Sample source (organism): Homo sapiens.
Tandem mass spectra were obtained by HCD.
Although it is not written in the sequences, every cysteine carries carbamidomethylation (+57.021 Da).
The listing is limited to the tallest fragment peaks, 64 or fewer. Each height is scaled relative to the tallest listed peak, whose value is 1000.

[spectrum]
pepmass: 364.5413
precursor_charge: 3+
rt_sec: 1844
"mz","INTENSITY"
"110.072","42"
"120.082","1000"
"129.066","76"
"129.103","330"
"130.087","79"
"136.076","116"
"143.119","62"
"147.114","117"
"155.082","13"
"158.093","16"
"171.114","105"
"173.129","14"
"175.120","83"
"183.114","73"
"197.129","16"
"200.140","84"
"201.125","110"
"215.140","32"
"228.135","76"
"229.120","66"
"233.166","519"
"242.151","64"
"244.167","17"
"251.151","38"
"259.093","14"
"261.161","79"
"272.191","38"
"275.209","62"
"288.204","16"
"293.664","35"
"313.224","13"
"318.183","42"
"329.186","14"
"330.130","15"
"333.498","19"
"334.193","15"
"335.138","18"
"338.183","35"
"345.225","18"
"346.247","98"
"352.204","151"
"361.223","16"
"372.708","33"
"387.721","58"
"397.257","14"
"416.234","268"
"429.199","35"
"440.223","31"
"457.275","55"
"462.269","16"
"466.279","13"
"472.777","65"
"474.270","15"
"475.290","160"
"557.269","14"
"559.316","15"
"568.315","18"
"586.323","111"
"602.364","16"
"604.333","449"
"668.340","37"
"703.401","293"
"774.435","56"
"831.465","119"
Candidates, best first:
  FLGAVEEAKK, secure
Mods: none
Chemical formula: C50H82N12O15
Source protein: Alpha-aminoadipic semialdehyde dehydrogenase (ALDH7A1, P49419)
Location: 381-390
Precursor neutral mass: 1090.602 Da
Annotation: 120.082 [imm. F]; 129.066 [int. GA]; 129.103 [y1-H2O]; 130.087 [y1-NH3]; 143.119 [int. LG-CO]; 147.114 [y1]; 171.114 [int. LG]; 200.140 [int. AK]; 201.125 [int. VE-CO]; 228.135 [int. GAV]; 229.120 [int. VE]; 233.166 [a2]; 242.151 [int. LGA]; 259.093 [int. EE]; 261.161 [b2]; 275.209 [y2]; 293.664 [y5-H2O++]; 318.183 [b3]; 329.186 [int. EAK]; 330.130 [int. EEA]; 346.247 [y3]; 352.204 [y6++]; 387.721 [y7++]; 416.234 [y8++]; 429.199 [int. AVEE]; 457.275 [y4-H2O]; 472.777 [y9++]; 475.290 [y4]; 586.323 [y5-H2O]; 604.333 [y5]; 703.401 [y6]; 774.435 [y7]; 831.465 [y8]